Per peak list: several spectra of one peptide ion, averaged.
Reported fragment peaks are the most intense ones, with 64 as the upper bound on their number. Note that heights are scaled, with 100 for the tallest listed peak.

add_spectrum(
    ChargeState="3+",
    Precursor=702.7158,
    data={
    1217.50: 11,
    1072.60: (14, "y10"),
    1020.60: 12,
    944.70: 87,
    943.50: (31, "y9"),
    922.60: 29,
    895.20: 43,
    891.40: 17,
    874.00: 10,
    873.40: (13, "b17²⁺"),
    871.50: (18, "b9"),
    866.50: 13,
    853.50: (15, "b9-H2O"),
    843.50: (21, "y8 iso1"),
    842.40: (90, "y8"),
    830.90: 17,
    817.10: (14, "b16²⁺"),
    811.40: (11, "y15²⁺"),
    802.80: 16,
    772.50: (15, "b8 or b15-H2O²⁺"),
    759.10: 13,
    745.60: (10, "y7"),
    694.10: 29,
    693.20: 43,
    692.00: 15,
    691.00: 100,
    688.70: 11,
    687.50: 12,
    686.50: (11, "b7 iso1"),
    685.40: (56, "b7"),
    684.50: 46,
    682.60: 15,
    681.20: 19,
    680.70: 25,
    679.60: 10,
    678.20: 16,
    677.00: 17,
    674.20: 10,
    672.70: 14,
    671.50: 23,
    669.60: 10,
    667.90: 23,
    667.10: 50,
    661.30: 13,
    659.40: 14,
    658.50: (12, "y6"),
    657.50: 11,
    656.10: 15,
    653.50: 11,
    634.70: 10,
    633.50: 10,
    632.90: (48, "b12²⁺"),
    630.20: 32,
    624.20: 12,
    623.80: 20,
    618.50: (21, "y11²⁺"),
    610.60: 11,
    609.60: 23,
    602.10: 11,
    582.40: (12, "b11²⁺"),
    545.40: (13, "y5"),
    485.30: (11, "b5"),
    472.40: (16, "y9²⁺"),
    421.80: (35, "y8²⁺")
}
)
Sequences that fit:
#1 VTVGQSISVYETPSLALVDK (0.99)
Modifications: none | Molecular formula: C94H156N22O32 | Cleavages seen: 11 of 19 | Protein: Eukaryotic translation initiation factor 3 subunit B (SPAC25G10.08, Q10425) | Protein positions: 325-344

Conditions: Sample from Schizosaccharomyces pombe. Fragmentation | CID. Fragment tolerance: 0.5 m/z.